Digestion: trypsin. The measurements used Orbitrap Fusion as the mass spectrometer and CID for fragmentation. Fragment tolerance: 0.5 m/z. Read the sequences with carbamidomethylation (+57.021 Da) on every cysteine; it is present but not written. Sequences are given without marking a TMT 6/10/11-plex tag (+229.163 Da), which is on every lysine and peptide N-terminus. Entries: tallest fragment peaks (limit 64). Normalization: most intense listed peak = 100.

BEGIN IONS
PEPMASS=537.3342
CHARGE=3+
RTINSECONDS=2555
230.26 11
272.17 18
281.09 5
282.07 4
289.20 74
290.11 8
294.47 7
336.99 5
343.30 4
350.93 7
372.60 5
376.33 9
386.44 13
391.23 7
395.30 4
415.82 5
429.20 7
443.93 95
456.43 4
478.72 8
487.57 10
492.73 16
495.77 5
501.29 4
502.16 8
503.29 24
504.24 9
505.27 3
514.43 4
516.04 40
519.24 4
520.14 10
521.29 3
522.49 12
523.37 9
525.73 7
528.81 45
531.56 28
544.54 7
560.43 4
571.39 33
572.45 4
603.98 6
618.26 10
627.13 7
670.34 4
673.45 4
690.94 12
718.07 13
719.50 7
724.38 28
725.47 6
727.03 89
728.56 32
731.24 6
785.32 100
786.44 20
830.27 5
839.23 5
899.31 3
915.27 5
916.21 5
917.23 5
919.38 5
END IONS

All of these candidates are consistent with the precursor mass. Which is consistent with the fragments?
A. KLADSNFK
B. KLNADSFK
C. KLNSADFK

Best fit: A
Tally of matched b and y ions: 11 for A, 8 for B and 6 for C.

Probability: 99%
What each peak is: {"b_4++": 443.93, "precursor-H2O+++": 531.56, "y_4": 724.38, "y_7-H2O++": 503.29, "b_3++": 386.44, "b_7++": 618.26, "b_5++": 487.57, "y_1": 376.33, "b_6++": 544.54, "y_4 isotope": 725.47}